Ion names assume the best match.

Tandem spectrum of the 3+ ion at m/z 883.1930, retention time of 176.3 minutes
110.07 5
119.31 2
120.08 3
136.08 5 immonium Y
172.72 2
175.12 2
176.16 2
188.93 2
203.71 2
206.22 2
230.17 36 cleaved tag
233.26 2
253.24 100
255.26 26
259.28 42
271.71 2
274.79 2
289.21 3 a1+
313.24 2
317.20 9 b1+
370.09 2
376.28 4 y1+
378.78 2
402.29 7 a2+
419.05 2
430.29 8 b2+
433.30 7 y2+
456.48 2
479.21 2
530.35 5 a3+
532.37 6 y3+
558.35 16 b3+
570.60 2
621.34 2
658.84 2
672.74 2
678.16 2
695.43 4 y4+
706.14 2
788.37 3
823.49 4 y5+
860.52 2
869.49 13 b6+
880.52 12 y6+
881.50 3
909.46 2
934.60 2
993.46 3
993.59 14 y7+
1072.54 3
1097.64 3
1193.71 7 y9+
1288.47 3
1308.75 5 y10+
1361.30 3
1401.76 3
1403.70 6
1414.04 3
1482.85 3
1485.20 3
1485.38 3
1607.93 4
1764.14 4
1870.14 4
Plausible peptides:
1. (tmt)-SIQPVDIK(tmt)DTVLGQYVGK(tmt) (0.99)
Mods: a TMT 6/10/11-plex tag on the N-terminus, a TMT 6/10/11-plex tag on K8 and a TMT 6/10/11-plex tag on K18; Molecular formula: C112[13C]12H206N25[15N]3O34; Precursor mass error: +0.3 ppm; Matched intensity: 37%; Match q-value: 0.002; Protein: Glucose-6-phosphate 1-dehydrogenase (MGAL_10B052569, A0A8B6F4F8); Organism: Mytilus galloprovincialis; Neutral mass: 2646.557 Da; Order not shown by the fragments: P4-D6, I7-K8, T10-V11

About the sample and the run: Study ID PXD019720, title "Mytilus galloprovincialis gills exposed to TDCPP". organism=Mytilus galloprovincialis. Sample details: run type: fraction series; material: gills; mixed conditions: control, solvent control (acetone) and TDCPP 10 µg/L at 7 and 28 days; extract: high pH reversed-phase peptide fraction; fraction: fraction 7. The peptides result from digestion with trypsin. These spectra were measured on LTQ Orbitrap Elite.